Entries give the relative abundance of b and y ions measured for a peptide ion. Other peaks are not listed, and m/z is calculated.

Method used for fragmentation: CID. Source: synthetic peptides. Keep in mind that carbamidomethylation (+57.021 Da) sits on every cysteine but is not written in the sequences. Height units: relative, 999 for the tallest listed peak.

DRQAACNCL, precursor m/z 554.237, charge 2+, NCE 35
272.1353 50 b2
292.1326 100 y2
400.1939 90 b3
406.1755 220 y3
408.6745 80 b7^2
471.2310 230 b4
488.6898 999 b8^2
542.2681 609 b5
566.2061 280 y4
637.2432 140 y5
702.2988 250 b6
708.2803 40 y6
816.3417 170 b7
836.3389 60 y7
976.3724 20 b8

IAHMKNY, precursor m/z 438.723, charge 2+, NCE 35
182.0812 60 y1
185.1284 40 b2
296.1241 30 y2
322.1874 120 b3
346.6629 999 y5^2
348.1865 120 b6^2
382.1814 170 y6^2
424.2191 50 y3
453.2278 30 b4
555.2595 120 y4
581.3228 50 b5
692.3185 120 y5
695.3657 40 b6
763.3556 40 y6

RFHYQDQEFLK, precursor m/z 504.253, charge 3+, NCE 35
147.1128 50 y1
221.1215 50 b3^2
260.1969 100 y2
302.6532 70 b4^2
304.1768 110 b2
366.6824 420 b5^2
407.2653 270 y3
424.1959 639 b6^2
441.2357 999 b3
454.2296 60 y7^2
488.2252 180 b7^2
536.3079 400 y4
552.7465 669 b8^2
604.2991 280 b4
626.2807 859 b9^2
664.3665 270 y5
682.8228 370 b10^2
732.3576 70 b5
779.3934 559 y6
847.3846 70 b6
907.4520 210 y7
1070.5153 30 y8
1104.4857 20 b8
1251.5542 30 b9

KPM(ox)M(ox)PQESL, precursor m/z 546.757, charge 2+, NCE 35
219.1339 350 y2
226.1550 80 b2
348.1765 70 y3
373.1904 90 b3
437.6935 180 b7^2
481.2095 999 b8^2
520.2258 340 b4
573.2878 240 y5
617.2786 60 b5
720.3232 50 y6
745.3372 330 b6
867.3586 60 y7
874.3798 709 b7
961.4117 110 b8

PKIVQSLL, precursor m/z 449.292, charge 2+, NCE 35
132.1019 80 y1
219.6574 10 b4^2
226.1550 130 b2
245.1860 120 y2
283.6867 10 b5^2
327.2027 70 b6^2
332.2180 140 y3
339.2391 100 b3
383.7447 999 b7^2
400.7657 30 y7^2
438.3075 360 b4
460.2766 180 y4
559.3450 60 y5
566.3661 420 b5
653.3981 310 b6
672.4291 70 y6
766.4822 639 b7
800.5240 30 y7

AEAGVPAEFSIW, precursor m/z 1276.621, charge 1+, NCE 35
525.2667 20 b6
552.2817 10 y4
596.3038 20 b7
681.3243 10 y5
725.3464 100 b8
849.4141 999 y7
872.4149 200 b9
948.4825 30 y8
959.4469 170 b10
1005.5040 60 y9
1072.5310 599 b11
1076.5411 90 y10

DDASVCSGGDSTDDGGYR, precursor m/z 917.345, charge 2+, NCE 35
302.0983 30 b3
338.1823 30 y2
389.1303 60 b4
395.2037 30 y3
452.2252 180 y4
488.1987 70 b5
567.2521 140 y5
648.2294 100 b6
673.7493 140 y13^2
682.2791 160 y6
723.2835 150 y14^2
735.2614 90 b7
766.7996 270 y15^2
783.3268 150 y7
792.2828 60 b8
802.3181 250 y16^2
849.3043 40 b9
859.8315 20 y17^2
870.3588 280 y8
964.3312 140 b10
985.3857 130 y9
1042.4072 260 y10
1051.3633 50 b11
1099.4287 430 y11
1152.4110 50 b12
1186.4607 589 y12
1267.4379 70 b13
1346.4913 999 y13
1382.4648 80 b14
1439.4863 20 b15
1445.5598 120 y14
1496.5078 30 b16
1532.5918 40 y15
1659.5712 50 b17

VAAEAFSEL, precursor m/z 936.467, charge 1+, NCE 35
348.1765 20 y3
371.1925 20 b4
442.2296 70 b5
495.2449 90 y4
566.2820 120 y5
589.2980 579 b6
676.3301 200 b7
695.3246 100 y6
766.3618 200 y7
805.3727 999 b8

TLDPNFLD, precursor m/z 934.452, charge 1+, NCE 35
427.2187 30 b4
541.2617 20 b5
605.2930 519 y5
688.3301 539 b6
720.3199 300 y6
801.4141 999 b7

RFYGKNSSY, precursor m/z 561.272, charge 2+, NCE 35
182.0812 154 y1
269.1132 288 y2
304.1768 173 b2
356.1452 77 y3
383.7034 192 b6^2
409.6876 154 y7^2
427.2194 384 b7^2
467.2401 577 b3
470.1881 519 y4
524.2616 327 b4
598.2831 38 y5
652.3566 999 b5
655.3046 115 y6
766.3995 500 b6
818.3679 96 y7
853.4315 211 b7
940.4636 77 b8
965.4363 77 y8

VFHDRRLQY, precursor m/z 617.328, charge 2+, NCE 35
182.0812 54 y1
247.1441 109 b2
328.1692 36 b5^2
368.2166 236 y5^2
384.2030 73 b3
406.2197 91 b6^2
423.2238 36 y3
425.7301 54 y6^2
462.7617 236 b7^2
494.2596 164 y7^2
499.2299 563 b4
526.7911 999 b8^2
567.7938 145 y8^2
579.3250 400 y4
735.4260 818 y5
811.4322 91 b6
924.5162 127 b7
1052.5748 73 b8